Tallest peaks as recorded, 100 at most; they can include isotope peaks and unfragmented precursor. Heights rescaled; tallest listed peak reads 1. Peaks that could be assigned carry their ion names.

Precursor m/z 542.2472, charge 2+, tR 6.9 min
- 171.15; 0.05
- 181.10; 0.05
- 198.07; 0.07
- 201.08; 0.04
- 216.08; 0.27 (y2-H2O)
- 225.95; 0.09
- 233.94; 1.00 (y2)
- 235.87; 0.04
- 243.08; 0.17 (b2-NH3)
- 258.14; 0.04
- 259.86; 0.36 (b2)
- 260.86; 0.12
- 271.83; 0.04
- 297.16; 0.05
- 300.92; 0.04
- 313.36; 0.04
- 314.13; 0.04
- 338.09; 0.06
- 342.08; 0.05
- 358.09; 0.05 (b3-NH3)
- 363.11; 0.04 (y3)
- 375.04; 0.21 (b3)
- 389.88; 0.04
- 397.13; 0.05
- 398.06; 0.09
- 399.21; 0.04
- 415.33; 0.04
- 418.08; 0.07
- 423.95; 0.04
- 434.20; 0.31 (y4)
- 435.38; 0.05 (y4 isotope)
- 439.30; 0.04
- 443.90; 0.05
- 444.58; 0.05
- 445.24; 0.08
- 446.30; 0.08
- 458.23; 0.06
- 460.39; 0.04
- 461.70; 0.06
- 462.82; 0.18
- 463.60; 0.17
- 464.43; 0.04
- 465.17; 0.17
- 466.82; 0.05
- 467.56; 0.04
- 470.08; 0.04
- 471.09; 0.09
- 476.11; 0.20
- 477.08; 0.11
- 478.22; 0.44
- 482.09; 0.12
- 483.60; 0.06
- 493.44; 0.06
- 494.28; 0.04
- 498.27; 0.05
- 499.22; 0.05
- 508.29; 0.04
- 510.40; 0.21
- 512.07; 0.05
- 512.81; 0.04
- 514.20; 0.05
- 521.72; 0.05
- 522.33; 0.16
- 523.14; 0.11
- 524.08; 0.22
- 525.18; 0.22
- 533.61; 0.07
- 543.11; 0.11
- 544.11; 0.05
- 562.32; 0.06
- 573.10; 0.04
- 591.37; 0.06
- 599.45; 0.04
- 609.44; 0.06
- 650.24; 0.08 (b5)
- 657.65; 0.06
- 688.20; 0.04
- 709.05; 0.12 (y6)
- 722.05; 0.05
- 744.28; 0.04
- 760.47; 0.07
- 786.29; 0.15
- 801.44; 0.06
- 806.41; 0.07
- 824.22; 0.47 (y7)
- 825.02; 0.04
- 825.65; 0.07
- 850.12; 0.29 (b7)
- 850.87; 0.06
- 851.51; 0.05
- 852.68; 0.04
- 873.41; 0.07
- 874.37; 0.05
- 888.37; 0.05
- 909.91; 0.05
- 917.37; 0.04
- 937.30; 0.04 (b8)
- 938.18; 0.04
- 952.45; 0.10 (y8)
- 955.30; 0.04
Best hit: MQDM[Oxidation]KAESK
Probability correct: 99%
Theoretical neutral mass: 1082.4736 Da; Mass error: +5.7 ppm; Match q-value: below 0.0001; Protein match: PTS system mannitol-specific EIICBA component (mtlA, P00550); Neutral mass: 1082.480 Da

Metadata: Sampled organism(s): Escherichia coli. Conditions of this sample: material: cells. Proteins were digested with trypsin. The instrument in this experiment was LTQ Orbitrap Elite; ions were fragmented by CID. Fragments were measured at unit resolution, so match them within 0.5 m/z.